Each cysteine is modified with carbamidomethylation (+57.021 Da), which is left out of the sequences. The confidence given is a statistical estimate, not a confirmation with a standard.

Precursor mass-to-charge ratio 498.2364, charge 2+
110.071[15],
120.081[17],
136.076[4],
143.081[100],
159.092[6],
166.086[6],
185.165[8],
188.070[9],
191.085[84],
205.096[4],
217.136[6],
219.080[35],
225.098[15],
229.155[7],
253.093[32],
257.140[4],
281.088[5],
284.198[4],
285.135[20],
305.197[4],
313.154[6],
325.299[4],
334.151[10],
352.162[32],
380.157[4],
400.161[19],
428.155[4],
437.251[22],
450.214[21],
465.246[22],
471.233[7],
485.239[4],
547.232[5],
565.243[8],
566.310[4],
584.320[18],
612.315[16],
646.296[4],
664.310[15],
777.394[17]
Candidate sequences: {"SMLVDHFF": "near certain"}
PTMs: none
Formula: C47H66N10O12S
Matched intensity: 49%
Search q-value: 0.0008
Protein match: CTCHY-type domain-containing protein (CELE_F33A8.4, O62214)
Residues: 279-286
Species: Caenorhabditis elegans
Precursor neutral mass: 994.458 Da
Residues the ladder does not order: S1-M2
Matched peaks: immonium H 110.07, immonium F 120.08, y1 166.09, a2 191.09, b2 219.08, y2 313.15, int VDH 352.16, int DHF 400.16, y3 450.21, int LVDH 465.25, y4-H2O 547.23, y4 565.24, y5-H2O 646.30, y5 664.31, y6 777.39

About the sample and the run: Sample from Caenorhabditis elegans. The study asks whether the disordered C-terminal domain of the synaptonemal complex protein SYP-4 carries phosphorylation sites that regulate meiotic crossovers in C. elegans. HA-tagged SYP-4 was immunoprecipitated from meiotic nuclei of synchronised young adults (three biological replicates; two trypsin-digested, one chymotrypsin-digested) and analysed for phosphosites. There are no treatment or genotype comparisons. Recorded for this sample: strain: syp-4::ha(ie29); gfp::cosa-1(meIs8); genotype: HA-tagged SYP-4, GFP-tagged COSA-1; material: meiotic nuclei from germline; time: young adult (48 hours after L1); medium: peptone-enriched nematode growth medium with E. coli OP50; treatment: bait: anti-HA antibody (SYP-4::HA); extract: anti-HA immunoprecipitation, in-gel digestion. Proteins were digested with chymotrypsin.